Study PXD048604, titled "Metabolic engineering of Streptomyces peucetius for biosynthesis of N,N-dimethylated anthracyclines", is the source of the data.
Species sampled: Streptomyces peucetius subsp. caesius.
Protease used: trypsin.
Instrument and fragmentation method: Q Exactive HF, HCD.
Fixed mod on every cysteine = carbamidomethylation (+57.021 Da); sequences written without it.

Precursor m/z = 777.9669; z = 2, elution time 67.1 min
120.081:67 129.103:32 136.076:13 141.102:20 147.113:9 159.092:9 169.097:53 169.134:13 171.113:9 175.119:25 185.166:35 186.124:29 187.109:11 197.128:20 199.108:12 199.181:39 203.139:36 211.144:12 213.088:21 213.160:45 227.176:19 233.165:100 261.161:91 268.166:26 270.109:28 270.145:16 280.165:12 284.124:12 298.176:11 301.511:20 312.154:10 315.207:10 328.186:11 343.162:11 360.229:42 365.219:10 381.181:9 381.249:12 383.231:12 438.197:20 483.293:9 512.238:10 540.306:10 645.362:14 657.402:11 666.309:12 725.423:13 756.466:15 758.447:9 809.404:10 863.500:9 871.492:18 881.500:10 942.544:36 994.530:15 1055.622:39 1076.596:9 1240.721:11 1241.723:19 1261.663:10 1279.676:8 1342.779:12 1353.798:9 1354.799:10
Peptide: IVTSVIADVVNVLGR
Reliability: 99%
Could also be: none
PTMs: none; Elemental formula: C69H123N19O21; Theoretical neutral mass: 1553.9141 Da; Error: +3.3 ppm; Bonds covered: 8 of 14; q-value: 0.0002; Stretches of unproven order: I1-V2, S4-V5, V10-G14
Fragment annotation: 175.12 = y(1) | 657.40 = y(6) | 756.47 = y(7) | 871.49 = y(8) | 942.54 = y(9) | 1055.62 = y(10) | 1241.72 = y(12) | 1342.78 = y(13) | 213.16 = b(2) | 383.23 = b(4)-H2O | 185.17 = a(2)